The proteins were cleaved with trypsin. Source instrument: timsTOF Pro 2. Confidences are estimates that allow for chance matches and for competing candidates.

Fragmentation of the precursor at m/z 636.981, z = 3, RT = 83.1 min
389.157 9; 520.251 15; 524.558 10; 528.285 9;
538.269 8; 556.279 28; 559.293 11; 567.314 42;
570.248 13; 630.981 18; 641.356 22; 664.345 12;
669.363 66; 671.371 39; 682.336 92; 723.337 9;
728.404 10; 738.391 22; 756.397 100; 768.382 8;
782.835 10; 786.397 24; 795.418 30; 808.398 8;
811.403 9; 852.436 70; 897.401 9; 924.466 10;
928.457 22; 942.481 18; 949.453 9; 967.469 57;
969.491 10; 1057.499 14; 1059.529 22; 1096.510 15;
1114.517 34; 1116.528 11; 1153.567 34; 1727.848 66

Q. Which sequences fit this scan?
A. NRPTSISWDGLDSGKLY
Confidence in the match: firm, 99%

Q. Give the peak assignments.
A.
  520.251 b9-H2O++
  528.285 a5
  538.269 b5-H2O
  556.279 b5
  567.314 y5
  630.981 precursor-H2O+++
  669.363 b6
  682.336 y6
  728.404 a7
  738.391 b7-H2O
  756.397 b7
  795.418 y7
  852.436 y8
  924.466 b8-H2O
  942.481 b8
  949.453 y9-H2O
  967.469 y9
  1057.499 b9
  1096.510 b10-H2O
  1114.517 b10
  1727.848 b16

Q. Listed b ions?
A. b5, b6, b7, b8, b9, b10 and b16.

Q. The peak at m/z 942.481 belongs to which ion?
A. Peak m/z 942.481 -> b8: the first 8 residues (NRPTSISW), charge 1+.

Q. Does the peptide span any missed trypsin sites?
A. 1: after K15.